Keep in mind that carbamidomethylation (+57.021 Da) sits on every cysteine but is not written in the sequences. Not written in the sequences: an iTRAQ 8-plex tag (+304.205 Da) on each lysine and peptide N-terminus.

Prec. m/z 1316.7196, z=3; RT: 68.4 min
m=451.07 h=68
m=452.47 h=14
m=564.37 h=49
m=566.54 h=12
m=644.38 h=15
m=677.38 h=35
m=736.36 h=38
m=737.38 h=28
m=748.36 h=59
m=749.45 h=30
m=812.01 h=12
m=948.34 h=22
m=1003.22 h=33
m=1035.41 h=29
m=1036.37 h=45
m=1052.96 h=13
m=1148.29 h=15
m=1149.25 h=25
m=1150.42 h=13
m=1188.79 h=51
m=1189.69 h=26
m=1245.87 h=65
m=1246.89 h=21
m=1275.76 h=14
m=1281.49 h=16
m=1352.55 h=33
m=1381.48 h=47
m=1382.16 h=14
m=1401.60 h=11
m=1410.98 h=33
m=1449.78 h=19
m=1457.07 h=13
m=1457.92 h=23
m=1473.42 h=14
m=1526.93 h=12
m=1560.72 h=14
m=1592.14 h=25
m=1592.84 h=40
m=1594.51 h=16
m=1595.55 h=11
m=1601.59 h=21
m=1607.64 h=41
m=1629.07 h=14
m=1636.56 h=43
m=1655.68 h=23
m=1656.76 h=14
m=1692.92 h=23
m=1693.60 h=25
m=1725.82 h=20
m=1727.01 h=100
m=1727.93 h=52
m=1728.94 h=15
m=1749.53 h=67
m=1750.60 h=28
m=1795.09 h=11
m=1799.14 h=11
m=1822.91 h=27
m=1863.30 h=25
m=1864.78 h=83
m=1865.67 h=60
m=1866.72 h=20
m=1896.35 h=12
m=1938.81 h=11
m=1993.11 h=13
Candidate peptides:
1. LGGGM[+15.9949]PGLGQGPPTDAPAVDTAEQVYISSLALLK - fairly confident, 90%
Modifications: oxidation on M5 | Elemental formula: C161[13C]14H287N43[15N]2O55S | Theoretical neutral mass: 3947.1175 Da | Mass error: +4.9 ppm | Intensity explained: 50% | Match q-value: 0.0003 | Residues the ladder does not order: L1-M5, P6-L8, G9-Q10, P12-D15, P17-Q24, V25-I27, S28-L30
Fragment assignments: 1727.01 -> b16; 451.07 -> y1; 1749.53 -> b33++; 1245.87 -> b11; 748.36 -> y4; 1727.93 -> b16 iso1; 1188.79 -> b10; 564.37 -> y2; 1636.56 -> b31++; 736.36 -> b5; 677.38 -> y3; 1352.55 -> y23++; 1410.98 -> y10; 749.45 -> y4 iso1; 1035.41 -> y7; 1189.69 -> b10 iso1; 1655.68 -> b15; 1692.92 -> b32++; 948.34 -> b18++ or y6; 1246.89 -> b11 iso1; 1656.76 -> b15 iso1; 1473.42 -> y26++; 1457.07 -> b27++

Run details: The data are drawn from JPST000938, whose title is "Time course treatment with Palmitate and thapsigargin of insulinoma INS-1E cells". Source organism: Rattus rattus. Sample conditions: material: INS-1E insulinoma cells; strain: INS-1E. Protease: trypsin. Acquisition details: instrument LTQ Orbitrap Velos, fragmentation CID. Low-resolution MS/MS; allow 0.5 m/z on fragment masses.